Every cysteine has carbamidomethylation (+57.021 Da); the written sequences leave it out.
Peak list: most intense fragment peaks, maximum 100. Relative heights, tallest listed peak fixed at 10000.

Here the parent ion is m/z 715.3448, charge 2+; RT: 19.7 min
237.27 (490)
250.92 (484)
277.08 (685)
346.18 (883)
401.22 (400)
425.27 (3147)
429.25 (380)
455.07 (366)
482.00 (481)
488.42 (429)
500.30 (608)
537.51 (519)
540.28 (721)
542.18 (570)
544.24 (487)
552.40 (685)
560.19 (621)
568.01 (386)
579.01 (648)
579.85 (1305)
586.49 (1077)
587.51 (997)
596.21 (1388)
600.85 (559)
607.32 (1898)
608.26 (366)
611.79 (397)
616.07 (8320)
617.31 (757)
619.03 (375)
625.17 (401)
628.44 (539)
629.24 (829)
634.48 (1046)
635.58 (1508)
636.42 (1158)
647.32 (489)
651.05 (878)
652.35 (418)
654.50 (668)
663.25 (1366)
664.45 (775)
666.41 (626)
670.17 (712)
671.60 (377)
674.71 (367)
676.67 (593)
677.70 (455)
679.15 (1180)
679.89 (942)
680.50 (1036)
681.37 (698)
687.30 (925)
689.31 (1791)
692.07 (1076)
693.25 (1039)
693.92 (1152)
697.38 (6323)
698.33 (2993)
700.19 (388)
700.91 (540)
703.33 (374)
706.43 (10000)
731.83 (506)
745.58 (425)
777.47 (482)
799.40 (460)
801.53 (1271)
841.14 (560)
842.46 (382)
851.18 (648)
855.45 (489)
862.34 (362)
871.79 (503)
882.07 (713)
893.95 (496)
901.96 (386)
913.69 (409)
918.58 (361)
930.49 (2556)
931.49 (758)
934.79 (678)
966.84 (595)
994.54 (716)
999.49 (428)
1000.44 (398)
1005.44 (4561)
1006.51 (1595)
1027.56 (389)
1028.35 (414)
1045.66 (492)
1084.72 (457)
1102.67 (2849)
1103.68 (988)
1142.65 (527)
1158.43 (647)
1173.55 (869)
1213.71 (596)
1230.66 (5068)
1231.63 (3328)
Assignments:
425.27 y3 +HLR
540.28 y4 +D
687.30 y5 +F
801.53 y6 +N
930.49 y7 +E
1045.66 y8 +D
1102.67 y9 +G
1173.55 y10 +A
1230.66 y11 +G
616.07 y11++
679.89 y12++ +K
500.30 b6
629.24 b7 +E
1005.44 b10 +NFD
1142.65 b11 +H
1027.56 y8-H2O
706.43 p-H2O++
931.49 y7 isotope
1006.51 b10 isotope
1103.68 y9 isotope
1231.63 y11 isotope
Rank 1: AKGAGDENFDHLR 99%
PTMs: none
Elemental formula: C60H92N20O21
Calculated mass: 1428.6746 Da
Precursor error: +0.3 ppm
Bond coverage: 11 of 12
Source protein: Probable transcriptional regulatory protein NWMN_0638 (NWMN_0638, A6QEX8)
Residues: 71-83
Species: Staphylococcus aureus
Precursor neutral mass: 1428.675 Da

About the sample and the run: Sampled organism(s): Staphylococcus aureus subsp. aureus str. Newman. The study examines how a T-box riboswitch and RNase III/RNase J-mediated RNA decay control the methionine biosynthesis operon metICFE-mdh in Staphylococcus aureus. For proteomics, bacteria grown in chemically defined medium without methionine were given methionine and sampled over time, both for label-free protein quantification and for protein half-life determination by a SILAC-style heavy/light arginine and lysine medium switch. Protease used: trypsin. These are CID spectra. Expect fragment mass errors of up to 0.5 m/z.